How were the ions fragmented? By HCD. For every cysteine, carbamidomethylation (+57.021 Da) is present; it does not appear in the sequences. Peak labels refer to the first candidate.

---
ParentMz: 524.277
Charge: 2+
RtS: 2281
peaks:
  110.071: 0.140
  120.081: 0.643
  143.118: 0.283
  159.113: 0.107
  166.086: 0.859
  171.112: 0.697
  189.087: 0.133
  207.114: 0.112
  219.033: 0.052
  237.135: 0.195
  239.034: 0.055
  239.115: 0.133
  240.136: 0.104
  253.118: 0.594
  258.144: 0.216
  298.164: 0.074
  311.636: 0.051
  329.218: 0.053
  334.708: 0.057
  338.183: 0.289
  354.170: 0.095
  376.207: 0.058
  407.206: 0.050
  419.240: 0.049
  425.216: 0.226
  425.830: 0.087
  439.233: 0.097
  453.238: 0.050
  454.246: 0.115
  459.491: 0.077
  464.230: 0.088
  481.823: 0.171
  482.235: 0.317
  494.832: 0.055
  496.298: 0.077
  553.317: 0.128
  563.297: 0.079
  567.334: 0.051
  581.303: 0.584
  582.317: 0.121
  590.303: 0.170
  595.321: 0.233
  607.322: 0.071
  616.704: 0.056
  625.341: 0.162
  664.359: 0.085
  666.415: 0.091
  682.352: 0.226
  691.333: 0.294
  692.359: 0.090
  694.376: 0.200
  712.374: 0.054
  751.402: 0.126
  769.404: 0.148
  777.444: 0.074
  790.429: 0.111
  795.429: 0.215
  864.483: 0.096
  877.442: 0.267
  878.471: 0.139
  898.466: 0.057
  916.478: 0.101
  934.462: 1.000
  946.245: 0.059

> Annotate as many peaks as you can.
imm. H 110.071; imm. F 120.081; a2 143.118; y1 166.086; b2 171.112; int TS 189.087; int HV 237.135; int TH 239.115; b3-H2O 240.136; y2 253.118; b3 258.144; b6++ 298.164; int VTH 338.183; y3 354.170; int SVTH 425.216; y8++ 439.233; y4 453.238; y5 590.303; b6 595.321; y6 691.333; b7 694.376; b8 795.429; y8 877.442; y9 934.462

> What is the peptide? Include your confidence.
1. LGSVTHVTSF | 99%

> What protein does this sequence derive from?
Smoothelin (SMTN, P53814), residues 521 to 530.

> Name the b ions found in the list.
b2, b3, b6, b7 and b8.

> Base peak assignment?
The signal at m/z 934.462 is annotated y9: the last 9 residues (GSVTHVTSF), charge 1+.

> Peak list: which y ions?
y1, y2, y3, y4, y5, y6, y8 and y9.